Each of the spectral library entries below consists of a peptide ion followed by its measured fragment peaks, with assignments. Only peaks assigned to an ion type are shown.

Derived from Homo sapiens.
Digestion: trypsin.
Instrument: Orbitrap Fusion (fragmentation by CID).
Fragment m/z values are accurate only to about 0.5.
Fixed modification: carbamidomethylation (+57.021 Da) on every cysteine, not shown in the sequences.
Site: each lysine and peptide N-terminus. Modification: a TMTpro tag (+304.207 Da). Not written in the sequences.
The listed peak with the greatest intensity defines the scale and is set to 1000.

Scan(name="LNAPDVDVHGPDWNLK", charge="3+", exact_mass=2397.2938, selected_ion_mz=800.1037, ions={
    451.28: (462, "y1"),
    564.46: (319, "y2"),
    567.41: (342, "y7 2+ or y12 3+"),
    603.35: (201, "b3"),
    633.55: (550, "b9 2+"),
    636.03: (333, "y8 2+"),
    685.59: (1000, "y9 2+"),
    768.04: (600, "b12 2+"),
    792.59: (272, "y11 2+"),
    815.47: (210, "b5"),
    864.56: (405, "y4"),
    918.11: (349, "b14 2+"),
    974.74: (430, "b15 2+"),
    991.24: (182, "y15 2+"),
    1029.64: (689, "b7"),
    1030.64: (289, "b7 isotope"),
    1076.67: (285, "y6"),
    1077.72: (212, "y6 isotope"),
    1128.60: (374, "b8"),
    1129.71: (190, "b8 isotope"),
    1133.70: (525, "y7"),
    1134.69: (276, "y7 isotope")
})
Est. probability: 0.99

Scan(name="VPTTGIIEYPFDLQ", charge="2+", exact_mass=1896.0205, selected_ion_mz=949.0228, ions={
    404.27: (195, "b1"),
    601.40: (36, "y5-H2O"),
    619.41: (666, "y5"),
    620.41: (85, "y5 isotope"),
    765.41: (31, "y6-NH3"),
    782.44: (432, "y6"),
    783.43: (78, "y6 isotope"),
    873.65: (206, "b6"),
    874.50: (39, "b6 isotope"),
    911.45: (172, "y7"),
    912.40: (30, "y7 isotope"),
    986.71: (221, "b7"),
    987.66: (42, "b7 isotope"),
    1024.57: (162, "y8"),
    1025.57: (35, "y8 isotope"),
    1115.74: (517, "b8"),
    1116.74: (101, "b8 isotope"),
    1278.82: (1000, "b9"),
    1279.79: (242, "b9 isotope"),
    1295.67: (28, "y11"),
    1493.84: (288, "y13"),
    1494.86: (84, "y13 isotope"),
    1522.96: (25, "b11"),
    1637.98: (25, "b12"),
    1751.03: (22, "b13")
})
Est. probability: 0.99